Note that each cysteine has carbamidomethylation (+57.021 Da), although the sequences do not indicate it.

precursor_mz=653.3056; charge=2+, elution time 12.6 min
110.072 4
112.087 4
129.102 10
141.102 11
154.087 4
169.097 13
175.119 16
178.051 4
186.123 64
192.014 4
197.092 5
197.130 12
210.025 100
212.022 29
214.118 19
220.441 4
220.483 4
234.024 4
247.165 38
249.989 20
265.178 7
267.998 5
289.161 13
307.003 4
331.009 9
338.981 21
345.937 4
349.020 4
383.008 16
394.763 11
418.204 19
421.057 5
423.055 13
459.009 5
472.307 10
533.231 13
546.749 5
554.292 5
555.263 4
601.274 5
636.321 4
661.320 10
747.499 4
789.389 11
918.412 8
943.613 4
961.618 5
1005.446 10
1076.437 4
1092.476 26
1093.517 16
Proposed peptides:
#1 NVSSEQKDENR (confidence 99%)
Modifications: none
Molecular formula: C50H84N18O23
Precursor error: +0.7 ppm
Share of listed intensity explained: 34%
Bonds covered: 9 of 10
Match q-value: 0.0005
From protein: MAP/microtubule affinity-regulating kinase 3 (Mark3, Q03141)
Position in protein: 641-651
Species: Mus musculus
Observed mass: 1304.597 Da
Order not fixed by the main ion series: N1-V2
Marked peaks: 186.123 (a2); 1092.476 (y9); 418.204 (y3); 214.118 (b2); 175.119 (y1); 289.161 (y2); 533.231 (y4); 789.389 (y6); 661.320 (y5); 1005.446 (y8); 918.412 (y7); 546.749 (y9^2); 197.092 (b2-NH3); 112.087 (immonium R-NH3)

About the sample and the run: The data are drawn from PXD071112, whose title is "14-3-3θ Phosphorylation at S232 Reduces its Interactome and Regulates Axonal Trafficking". The sample analysed here came from Mus musculus. Recorded for this sample: material: cerebral cortex; genotype: 14-3-3θ S232A knock-in; sex: male; time: 3 months of age; extract: anti-14-3-3θ immunoprecipitation. Proteins were cut into peptides with trypsin. For these measurements the instrument was LTQ Orbitrap Velos and fragmentation was done by HCD.